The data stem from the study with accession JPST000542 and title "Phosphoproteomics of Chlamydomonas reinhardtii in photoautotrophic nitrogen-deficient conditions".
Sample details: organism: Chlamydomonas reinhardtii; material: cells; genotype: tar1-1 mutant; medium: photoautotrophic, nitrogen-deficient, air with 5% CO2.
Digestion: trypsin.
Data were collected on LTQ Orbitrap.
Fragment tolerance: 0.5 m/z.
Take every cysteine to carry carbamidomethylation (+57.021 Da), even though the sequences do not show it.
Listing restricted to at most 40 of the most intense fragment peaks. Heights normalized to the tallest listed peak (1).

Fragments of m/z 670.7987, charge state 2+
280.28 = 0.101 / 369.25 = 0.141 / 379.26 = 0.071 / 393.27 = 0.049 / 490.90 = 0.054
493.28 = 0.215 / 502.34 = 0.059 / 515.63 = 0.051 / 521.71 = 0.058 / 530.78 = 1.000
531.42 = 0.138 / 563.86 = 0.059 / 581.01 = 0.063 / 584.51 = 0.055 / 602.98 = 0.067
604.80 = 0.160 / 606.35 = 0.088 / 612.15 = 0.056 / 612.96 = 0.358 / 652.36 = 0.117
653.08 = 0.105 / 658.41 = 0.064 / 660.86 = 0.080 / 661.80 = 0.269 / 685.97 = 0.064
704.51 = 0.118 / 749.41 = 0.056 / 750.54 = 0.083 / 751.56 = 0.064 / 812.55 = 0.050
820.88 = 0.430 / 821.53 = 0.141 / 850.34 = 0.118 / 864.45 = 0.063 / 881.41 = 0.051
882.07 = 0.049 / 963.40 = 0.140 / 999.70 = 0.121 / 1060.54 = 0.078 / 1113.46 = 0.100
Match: S[+79.9663]LPLDEINGM[+15.9949]R [high, 99%]
Modified residues: phosphorylation on S1 and oxidation on M10; Elemental formula: C52H90N15O22PS; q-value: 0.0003
Explained peaks: b3-H3PO4 280.28; y3 379.26; b4-H3PO4 393.27; y4 493.28; y9²⁺ 530.78; y5 606.35; prec-H2O²⁺ 661.80; b7-H3PO4 750.54; y7 850.34; b8-H3PO4 864.45; y8 963.40; y9 1060.54